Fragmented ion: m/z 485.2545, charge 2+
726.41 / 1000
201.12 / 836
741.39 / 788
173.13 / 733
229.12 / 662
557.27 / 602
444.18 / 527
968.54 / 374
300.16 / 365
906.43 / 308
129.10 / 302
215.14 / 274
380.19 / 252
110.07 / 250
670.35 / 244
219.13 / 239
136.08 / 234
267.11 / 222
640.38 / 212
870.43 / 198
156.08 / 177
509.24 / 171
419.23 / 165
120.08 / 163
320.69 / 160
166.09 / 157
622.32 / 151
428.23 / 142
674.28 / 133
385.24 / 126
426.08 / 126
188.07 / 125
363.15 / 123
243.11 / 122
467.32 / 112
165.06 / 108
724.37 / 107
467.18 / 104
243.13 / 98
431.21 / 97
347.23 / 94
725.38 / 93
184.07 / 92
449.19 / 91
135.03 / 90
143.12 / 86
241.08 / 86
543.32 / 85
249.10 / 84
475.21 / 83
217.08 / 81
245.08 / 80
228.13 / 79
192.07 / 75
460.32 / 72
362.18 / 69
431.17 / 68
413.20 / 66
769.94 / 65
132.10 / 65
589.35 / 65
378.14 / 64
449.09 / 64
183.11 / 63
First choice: VEALISNSH
How sure: 0.99
Formula: C41H68N12O15; Monoisotopic mass: 968.4927 Da; Precursor mass error: +1.8 ppm; Matched intensity: 38%; Cleavages seen: 7 of 8; Source protein: Transcription factor Maf (MAF, O75444); Precursor neutral mass: 968.494 Da
Peak identities: {"110.07": "imm(H)", "156.08": "y1", "201.12": "a2", "229.12": "b2", "243.11": "y2", "300.16": "b3", "385.24": "int(ALIS)", "444.18": "y4", "557.27": "y5", "670.35": "y6", "724.37": "y7-NH3", "741.39": "y7", "870.43": "y8"}
Looks chimeric with: IEHEIKSL, charge 2, m/z 484.78; its peaks: y1 132.10, y2 219.13, b2 243.13, y3 347.23, b3 380.19, y4 460.32, b4 509.24, y5 589.35, b5 622.32, y6 726.41

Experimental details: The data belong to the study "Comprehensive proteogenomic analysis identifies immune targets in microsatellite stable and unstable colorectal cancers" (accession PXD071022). The specimen is from Homo sapiens. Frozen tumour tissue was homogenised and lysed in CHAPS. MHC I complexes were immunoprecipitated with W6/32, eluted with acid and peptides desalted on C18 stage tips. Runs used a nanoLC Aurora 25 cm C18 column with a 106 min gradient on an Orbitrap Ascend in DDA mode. Conditions of this sample: material: primary tumor tissue (large intestine); clinical group: colorectal adenocarcinoma; extract: HLA class I peptides (W6/32 immunoprecipitation). Undigested sample; no protease applied. The mass spectrometer was Orbitrap Ascend.